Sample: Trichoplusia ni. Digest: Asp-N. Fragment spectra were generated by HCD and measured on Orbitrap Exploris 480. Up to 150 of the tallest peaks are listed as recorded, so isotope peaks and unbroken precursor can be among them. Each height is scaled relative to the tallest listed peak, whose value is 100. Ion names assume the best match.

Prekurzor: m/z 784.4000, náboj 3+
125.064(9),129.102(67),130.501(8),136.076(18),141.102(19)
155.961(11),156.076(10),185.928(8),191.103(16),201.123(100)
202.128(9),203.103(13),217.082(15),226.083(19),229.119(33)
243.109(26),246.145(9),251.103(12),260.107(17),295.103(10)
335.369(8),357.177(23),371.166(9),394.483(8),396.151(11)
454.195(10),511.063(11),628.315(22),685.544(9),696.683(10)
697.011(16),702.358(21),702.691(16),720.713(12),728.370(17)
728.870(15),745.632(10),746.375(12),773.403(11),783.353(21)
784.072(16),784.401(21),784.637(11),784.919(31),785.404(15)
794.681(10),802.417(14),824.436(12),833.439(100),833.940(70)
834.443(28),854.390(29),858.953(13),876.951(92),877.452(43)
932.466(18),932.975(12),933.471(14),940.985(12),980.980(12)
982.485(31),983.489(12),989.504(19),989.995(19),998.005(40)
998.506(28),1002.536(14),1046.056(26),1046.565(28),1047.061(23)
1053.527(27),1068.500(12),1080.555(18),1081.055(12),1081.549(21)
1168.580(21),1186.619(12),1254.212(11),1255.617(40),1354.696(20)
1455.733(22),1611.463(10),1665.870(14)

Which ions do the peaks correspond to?
y1-H2O (129.102), a2 (201.123), a2 13C (202.128), b2 (229.119), internal QN (243.109), b3 (357.177), internal QNQ (371.166), b4-NH3 (454.195), y13^2 (628.315), y15^2 (728.370), y15^2 13C (728.870), precursor^3 (784.401), y17-H2O^2 (824.436), y17^2 (833.439), y17^2 13C (833.940), y17^2 13C2 (834.443), y9 (854.390), y18^2 (876.951), y18^2 13C (877.452), y19-NH3^2 (932.466), y19-NH3^2 13C (932.975), y19-NH3^2 13C2 (933.471), y19^2 (940.985), y10 (982.485), y10 13C (983.489), y20-NH3^2 (989.504), y20^2 (998.005), y20^2 13C (998.506), y21-NH3^2 (1053.527), y11 (1081.549), y12 (1168.580), y13 (1255.617), y14 (1354.696), y15 (1455.733), y17 (1665.870)

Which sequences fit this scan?
DLQNQSPLTVSSVKASSSSSNSK - probable

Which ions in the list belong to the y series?
y9, y10, y11, y12, y13, y14, y15, y17, y18, y19 and y20.